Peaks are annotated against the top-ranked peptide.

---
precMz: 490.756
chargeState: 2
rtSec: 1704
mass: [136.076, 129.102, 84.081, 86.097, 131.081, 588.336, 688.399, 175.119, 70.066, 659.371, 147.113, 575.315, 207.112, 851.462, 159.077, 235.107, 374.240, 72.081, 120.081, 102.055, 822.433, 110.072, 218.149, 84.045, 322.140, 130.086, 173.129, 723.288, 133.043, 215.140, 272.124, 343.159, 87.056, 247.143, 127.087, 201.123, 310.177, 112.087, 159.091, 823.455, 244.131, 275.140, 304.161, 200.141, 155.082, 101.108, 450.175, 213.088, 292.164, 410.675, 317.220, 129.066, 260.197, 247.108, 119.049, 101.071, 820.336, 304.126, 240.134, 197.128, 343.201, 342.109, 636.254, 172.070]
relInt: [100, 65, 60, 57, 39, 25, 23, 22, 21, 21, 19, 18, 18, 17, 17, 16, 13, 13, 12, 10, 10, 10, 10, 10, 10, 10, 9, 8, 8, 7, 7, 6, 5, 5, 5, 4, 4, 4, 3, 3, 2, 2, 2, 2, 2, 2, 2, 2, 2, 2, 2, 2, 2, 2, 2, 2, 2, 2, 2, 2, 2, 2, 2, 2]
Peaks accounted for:
| m/z | ion |
|---|---|
| 147.113 | y1 +K |
| 218.149 | y2 +A |
| 317.220 | y3 +V |
| 374.240 | y4 +G |
| 588.336 | y6 +VN(+0.98) |
| 659.371 | y7 +A |
| 822.433 | y8 +Y |
| 159.077 | b2 +SA |
| 322.140 | b3 +Y |
| 129.102 | y1-H2O |
| 130.086 | y1-NH3 |
| 200.141 | y2-H2O |
| 201.123 | y2-NH3 |
| 304.126 | b3-H2O |
| 131.081 | a2 |
| 272.124 | internal-VN(+0.98)G |
| 343.159 | internal-AVN(+0.98)G |
| 72.081 | Imm-V |
| 84.081 | Imm-K-NH3 |
| 101.108 | Imm-K |
| 136.076 | Imm-Y |
Peptide: SAYAVN(+0.98)GVAK
Assignment confidence: 98%
Modifications: deamidation on N6 | Formula: C43H69N11O15 | Theoretical neutral mass: 979.4975 Da | Protein's organism: Dreissena polymorpha | Observed mass: 979.497 Da | Order taken from the database: S1-A2, V5-N6

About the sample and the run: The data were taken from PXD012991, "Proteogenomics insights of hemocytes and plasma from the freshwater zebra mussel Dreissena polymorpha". Material from Dreissena polymorpha was analysed. Proteins were cut into peptides with trypsin. Instrument for these spectra: Q Exactive.